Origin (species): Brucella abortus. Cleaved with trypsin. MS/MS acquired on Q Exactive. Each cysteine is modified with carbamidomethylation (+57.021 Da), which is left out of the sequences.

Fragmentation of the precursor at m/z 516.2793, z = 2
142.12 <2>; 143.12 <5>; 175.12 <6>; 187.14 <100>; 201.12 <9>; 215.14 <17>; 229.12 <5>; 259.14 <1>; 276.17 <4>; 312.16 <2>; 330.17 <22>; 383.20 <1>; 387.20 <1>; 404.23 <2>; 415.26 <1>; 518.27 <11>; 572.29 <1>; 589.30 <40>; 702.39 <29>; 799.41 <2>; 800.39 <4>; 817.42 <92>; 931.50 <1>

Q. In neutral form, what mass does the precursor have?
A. The calculation (m/z − 1.00728) × 2 returns 1030.544 Da.

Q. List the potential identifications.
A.
1) TLDIANQTR, 0.99

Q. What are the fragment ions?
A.
175.12,y_1
276.17,y_2
404.23,y_3
518.27,y_4
589.30,y_5
702.39,y_6
817.42,y_7
215.14,b_2
330.17,b_3
259.14,y_2-NH3
387.20,y_3-NH3
799.41,y_7-H2O
800.39,y_7-NH3
312.16,b_3-H2O
187.14,a_2
201.12,int LD-CO
229.12,int LD

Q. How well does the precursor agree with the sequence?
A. With a calculated m/z of 516.2776, the error comes to +3.2 ppm.